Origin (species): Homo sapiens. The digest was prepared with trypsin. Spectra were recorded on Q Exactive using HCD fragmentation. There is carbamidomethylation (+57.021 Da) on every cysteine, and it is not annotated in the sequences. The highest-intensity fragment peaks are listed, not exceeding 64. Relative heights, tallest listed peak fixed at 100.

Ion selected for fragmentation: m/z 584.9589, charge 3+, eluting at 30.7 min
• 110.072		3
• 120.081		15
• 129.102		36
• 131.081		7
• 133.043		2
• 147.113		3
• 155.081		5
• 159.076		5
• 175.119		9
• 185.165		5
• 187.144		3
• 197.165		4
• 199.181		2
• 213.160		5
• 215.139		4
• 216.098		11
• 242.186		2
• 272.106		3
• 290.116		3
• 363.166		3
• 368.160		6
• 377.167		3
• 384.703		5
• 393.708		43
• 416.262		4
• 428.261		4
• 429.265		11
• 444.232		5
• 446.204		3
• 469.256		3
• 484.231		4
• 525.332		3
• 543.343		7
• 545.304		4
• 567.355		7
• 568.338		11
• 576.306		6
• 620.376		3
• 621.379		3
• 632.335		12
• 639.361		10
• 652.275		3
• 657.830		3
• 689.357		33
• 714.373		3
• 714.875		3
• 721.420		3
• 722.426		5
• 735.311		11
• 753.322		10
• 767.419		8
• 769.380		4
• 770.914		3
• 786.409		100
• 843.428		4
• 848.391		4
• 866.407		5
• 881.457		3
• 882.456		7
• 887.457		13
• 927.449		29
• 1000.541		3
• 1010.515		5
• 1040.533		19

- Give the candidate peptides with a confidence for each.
  CKSQ(+0.98)FTITPGSEQIR
Estimated probability: 0.95

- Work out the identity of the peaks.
  120.081 [imm F] | 133.043 [a1+] | 155.081 [int(PG)] | 175.119 [y1+] | 187.144 [int(TI-CO)] | 215.139 [int(TI)] | 272.106 [b2-NH3+] | 368.160 [b6-H2O++] | 377.167 [b6++] | 384.703 [y7-H2O++] | 393.708 [y7++] | 416.262 [y3+] | 444.232 [y8++] | 484.231 [b8++] | 545.304 [y4+] | 632.335 [y5+] | 652.275 [b5+] | 689.357 [y6+] | 735.311 [b6-H2O+] | 753.322 [b6+] | 769.380 [y7-NH3+] | 786.409 [y7+] | 848.391 [b7-H2O+] | 866.407 [b7+] | 887.457 [y8+] | 1000.541 [y9+]

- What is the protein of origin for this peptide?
  Aconitate hydratase, mitochondrial (ACO2, Q99798), residues 410 to 424.

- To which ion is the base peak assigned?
  The annotation at m/z 786.409 is y7+, which stands for the last 7 residues (PGSEQIR), charge 1+.